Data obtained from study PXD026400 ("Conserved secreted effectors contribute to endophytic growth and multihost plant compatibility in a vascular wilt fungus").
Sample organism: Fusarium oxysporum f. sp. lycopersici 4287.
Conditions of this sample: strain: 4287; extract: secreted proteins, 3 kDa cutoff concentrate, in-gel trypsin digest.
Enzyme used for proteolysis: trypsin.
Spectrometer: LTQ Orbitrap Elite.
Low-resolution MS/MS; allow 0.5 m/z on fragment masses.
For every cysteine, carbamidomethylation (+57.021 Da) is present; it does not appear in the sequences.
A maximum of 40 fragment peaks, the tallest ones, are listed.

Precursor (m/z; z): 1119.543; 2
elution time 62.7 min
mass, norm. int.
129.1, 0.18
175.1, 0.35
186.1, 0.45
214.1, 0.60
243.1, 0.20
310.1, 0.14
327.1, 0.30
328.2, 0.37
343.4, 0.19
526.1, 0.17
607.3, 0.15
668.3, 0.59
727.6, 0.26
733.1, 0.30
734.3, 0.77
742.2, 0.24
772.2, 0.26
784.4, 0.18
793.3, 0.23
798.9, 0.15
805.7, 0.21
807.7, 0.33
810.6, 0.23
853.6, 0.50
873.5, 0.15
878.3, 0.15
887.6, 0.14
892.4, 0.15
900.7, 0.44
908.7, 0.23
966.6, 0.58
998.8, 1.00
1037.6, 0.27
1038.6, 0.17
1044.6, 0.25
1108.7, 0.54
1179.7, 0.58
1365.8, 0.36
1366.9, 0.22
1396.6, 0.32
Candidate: NVIESDSQWAAETTQFQKR (secure)
Mods: none | Elemental formula: C96H148N28O34 | Monoisotopic mass: 2237.0713 Da | Explained intensity: 40% | Bonds covered: 10 of 18 | Protein: FAD-binding PCMH-type domain-containing protein (FOXG_03535, A0A0J9ULH8) | Position in protein: 39-57 | Precursor neutral mass: 2237.071 Da
Fragment annotation: 175.1: y1 | 186.1: a2 | 214.1: b2 | 310.1: b3-NH3 | 327.1: b3 | 727.6: b7-H2O | 807.7: y6 | 873.5: b8 | 892.4: y15^2 | 908.7: y7 | 1037.6: y8 | 1038.6: y8 13C | 1108.7: y9 | 1179.7: y10 | 1365.8: y11 | 1366.9: y11 13C